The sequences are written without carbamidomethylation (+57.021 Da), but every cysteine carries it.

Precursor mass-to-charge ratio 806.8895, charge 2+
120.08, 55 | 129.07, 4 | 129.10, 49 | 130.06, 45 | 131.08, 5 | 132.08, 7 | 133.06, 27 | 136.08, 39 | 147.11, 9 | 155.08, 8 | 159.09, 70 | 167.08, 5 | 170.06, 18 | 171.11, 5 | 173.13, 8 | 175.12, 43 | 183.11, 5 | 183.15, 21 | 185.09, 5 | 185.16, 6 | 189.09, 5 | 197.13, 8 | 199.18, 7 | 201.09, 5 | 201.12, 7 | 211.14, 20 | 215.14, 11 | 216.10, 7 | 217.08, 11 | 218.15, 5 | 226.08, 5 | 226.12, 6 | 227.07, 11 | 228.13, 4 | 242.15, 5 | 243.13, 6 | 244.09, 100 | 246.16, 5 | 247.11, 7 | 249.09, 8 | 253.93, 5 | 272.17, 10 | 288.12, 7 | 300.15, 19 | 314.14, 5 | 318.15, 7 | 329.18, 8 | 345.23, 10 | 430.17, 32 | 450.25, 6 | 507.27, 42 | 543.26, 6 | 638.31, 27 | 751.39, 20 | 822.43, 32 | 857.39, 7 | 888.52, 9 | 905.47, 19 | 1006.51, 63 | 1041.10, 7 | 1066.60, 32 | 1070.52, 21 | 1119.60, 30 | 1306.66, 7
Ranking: {"DQWLTM[+15.9949]ALMGGFAR": "90%"}
Modifications: oxidation on M6; Chemical formula: C71H109N19O20S2; Monoisotopic mass: 1611.7538 Da; Precursor error: +6.6 ppm; Matched intensity: 50%; Bonds covered: 10 of 13; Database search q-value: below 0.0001; Observed mass: 1611.764 Da
Fragment annotation:
120.08 Imm-F
159.09 Imm-W
175.12 y(1)
197.13 LT-18 internal
215.14 LT internal
216.10 a(2)
226.08 b(2)-18
227.07 b(2)-17
244.09 b(2)
246.16 y(2)
249.09 TM[+15.9949] internal
430.17 b(3)
450.25 y(4)
507.27 y(5)
543.26 b(4)
638.31 y(6)
751.39 y(7)
822.43 y(8)
905.47 y(9)-64
1070.52 y(10)
1119.60 y(11)-64

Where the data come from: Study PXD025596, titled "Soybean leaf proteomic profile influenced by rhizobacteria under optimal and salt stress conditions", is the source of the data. The sample comes from Glycine max. Recorded for this sample: material: leaf; setting: growth chamber, vermiculite; time: 28 days after planting. Digestion: trypsin. MS instrument: Q Exactive HF.